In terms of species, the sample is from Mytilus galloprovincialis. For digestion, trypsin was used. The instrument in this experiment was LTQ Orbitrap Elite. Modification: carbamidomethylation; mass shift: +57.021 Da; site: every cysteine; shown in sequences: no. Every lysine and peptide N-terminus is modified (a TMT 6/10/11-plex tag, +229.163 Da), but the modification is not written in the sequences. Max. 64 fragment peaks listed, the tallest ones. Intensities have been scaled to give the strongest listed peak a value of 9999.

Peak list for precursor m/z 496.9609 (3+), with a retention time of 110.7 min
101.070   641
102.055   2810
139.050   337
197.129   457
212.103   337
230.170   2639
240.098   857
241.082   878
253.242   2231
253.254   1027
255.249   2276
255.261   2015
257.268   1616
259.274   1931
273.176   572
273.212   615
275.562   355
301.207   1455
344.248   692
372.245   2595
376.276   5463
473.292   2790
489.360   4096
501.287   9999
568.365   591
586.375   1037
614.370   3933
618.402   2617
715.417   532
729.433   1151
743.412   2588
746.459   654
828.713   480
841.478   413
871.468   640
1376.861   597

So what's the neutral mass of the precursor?
1487.861 Da. Working: subtract the proton mass 1.00728 from the m/z, then multiply by 3.

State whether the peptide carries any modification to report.
No, nothing to report.

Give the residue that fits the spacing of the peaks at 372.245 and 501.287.
Taking the difference yields 129.042, in agreement with glutamate (E), residue mass 129.043.

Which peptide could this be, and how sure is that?
AAEIEQELK (prob. 0.99)

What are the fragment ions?
376.28: y(1) +K, 489.36: y(2) +L, 618.40: y(3) +E, 746.46: y(4) +Q, 301.21: b(1) +A, 372.25: b(2) +A, 501.29: b(3) +E, 614.37: b(4) +I, 743.41: b(5) +E, 871.47: b(6) +Q, 729.43: y(4)-NH3, 273.21: a(1), 344.25: a(2), 473.29: a(3), 586.38: a(4), 715.42: a(5), 101.07: imm(Q), 102.06: imm(E), 230.17: whole tag

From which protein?
alanine transaminase (MGAL_10B083291, A0A8B6CBI6), residues 58 to 66.

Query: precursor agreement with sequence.
The error is +0.5 ppm, given a calculated m/z of 496.9606.

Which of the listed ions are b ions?
b1, b2, b3, b4, b5 and b6.

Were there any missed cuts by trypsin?
No missed sites.